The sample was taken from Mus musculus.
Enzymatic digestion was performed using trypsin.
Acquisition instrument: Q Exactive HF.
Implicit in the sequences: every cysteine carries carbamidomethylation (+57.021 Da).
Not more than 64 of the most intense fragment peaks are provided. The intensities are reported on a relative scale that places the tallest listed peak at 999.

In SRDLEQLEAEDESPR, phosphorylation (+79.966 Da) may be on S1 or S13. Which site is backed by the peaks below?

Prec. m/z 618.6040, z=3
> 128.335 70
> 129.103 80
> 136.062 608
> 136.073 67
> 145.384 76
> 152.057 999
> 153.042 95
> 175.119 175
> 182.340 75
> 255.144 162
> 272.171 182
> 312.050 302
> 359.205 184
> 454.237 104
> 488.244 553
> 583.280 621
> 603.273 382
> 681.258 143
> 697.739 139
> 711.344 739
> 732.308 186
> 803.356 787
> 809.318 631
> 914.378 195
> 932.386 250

What is seen for y4+ at 488.244, y7+ at 803.356 and b6+ at 809.318 fits S1 and does not fit S13. The site is S1, that is, S(ph)RDLEQLEAEDESPR.

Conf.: almost certain
Fragment ions: 175.119 -> y1+, 255.144 -> y2-NH3+, 272.171 -> y2+, 359.205 -> y3+, 454.237 -> b4-H3PO4+, 488.244 -> y4+, 583.280 -> b5-H3PO4+, 603.273 -> y5+, 681.258 -> b5+, 711.344 -> b6-H3PO4+, 732.308 -> y6+, 803.356 -> y7+, 809.318 -> b6+, 914.378 -> y8-H2O+, 932.386 -> y8+